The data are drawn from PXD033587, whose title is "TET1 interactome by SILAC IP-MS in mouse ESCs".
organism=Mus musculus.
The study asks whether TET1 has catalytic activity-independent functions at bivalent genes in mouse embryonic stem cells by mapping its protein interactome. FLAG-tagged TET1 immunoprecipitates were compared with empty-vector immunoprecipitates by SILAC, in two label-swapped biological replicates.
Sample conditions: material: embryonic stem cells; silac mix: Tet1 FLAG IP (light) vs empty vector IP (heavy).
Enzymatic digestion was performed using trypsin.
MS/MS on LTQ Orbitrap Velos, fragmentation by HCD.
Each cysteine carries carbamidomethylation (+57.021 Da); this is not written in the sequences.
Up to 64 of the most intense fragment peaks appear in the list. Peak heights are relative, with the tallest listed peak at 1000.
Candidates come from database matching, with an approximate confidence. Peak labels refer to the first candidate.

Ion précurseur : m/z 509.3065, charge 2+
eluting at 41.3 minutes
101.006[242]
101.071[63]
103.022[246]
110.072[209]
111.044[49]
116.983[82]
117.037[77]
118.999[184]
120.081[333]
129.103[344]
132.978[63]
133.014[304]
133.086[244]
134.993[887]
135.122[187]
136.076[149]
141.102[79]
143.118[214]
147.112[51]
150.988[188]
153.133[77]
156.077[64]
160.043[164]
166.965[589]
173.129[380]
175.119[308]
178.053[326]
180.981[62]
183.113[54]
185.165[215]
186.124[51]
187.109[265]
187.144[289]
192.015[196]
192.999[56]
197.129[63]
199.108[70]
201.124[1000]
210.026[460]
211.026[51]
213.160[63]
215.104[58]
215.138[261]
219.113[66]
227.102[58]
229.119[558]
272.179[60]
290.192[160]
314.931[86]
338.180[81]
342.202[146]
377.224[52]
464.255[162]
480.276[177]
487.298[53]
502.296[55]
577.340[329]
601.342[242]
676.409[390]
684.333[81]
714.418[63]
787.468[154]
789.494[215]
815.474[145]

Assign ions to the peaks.
imm H	110.072
y1-H2O	135.122
y1	153.133
a2	201.124
b2	229.119
y2	290.192
b3	342.202
y3	377.224
y4	464.255
y5	577.340
y6	676.409
y7	789.494

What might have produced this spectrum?
DILVLSSHK[Label:13C(6)] (very high)

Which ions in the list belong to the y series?
y1, y2, y3, y4, y5, y6 and y7.